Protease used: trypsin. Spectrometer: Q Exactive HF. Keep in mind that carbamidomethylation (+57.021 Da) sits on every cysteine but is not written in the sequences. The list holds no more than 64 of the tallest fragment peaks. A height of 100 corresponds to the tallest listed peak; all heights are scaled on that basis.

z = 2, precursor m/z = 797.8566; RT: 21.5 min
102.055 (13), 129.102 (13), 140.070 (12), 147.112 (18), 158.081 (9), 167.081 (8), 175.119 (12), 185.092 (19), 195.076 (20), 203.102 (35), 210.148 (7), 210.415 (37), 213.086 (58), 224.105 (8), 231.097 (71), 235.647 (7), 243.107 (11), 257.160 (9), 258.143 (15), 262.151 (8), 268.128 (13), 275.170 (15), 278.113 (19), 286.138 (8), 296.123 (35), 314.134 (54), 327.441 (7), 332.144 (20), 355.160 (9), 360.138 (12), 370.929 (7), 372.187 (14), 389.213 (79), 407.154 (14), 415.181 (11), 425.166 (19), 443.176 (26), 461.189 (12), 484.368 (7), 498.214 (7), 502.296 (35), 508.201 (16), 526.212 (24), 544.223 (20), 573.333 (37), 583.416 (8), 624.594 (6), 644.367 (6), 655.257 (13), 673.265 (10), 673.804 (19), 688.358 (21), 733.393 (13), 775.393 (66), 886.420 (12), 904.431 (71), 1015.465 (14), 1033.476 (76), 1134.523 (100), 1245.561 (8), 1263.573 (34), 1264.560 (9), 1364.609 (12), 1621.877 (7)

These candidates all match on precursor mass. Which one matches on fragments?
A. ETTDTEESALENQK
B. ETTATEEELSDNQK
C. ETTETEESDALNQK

Choose C, ETTETEESDALNQK.

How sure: 99%
What each peak is:
a1 102.055
y1-H2O 129.102
y1 147.112
a2 203.102
b2-H2O 213.086
b2 231.097
internal-NQ 243.107
y2-H2O 257.160
y2-NH3 258.143
y2 275.170
b3-H2O 314.134
b3 332.144
internal-ETE 360.138
y3-NH3 372.187
y3 389.213
b4-H2O 443.176
b4 461.189
y4 502.296
b5-H2O 544.223
y5 573.333
b6-H2O 673.265
y12-H2O++ 673.804
y6 688.358
y7 775.393
y8-H2O 886.420
y8 904.431
y9-H2O 1015.465
y9 1033.476
y10 1134.523
y11-H2O 1245.561
y11 1263.573
y12 1364.609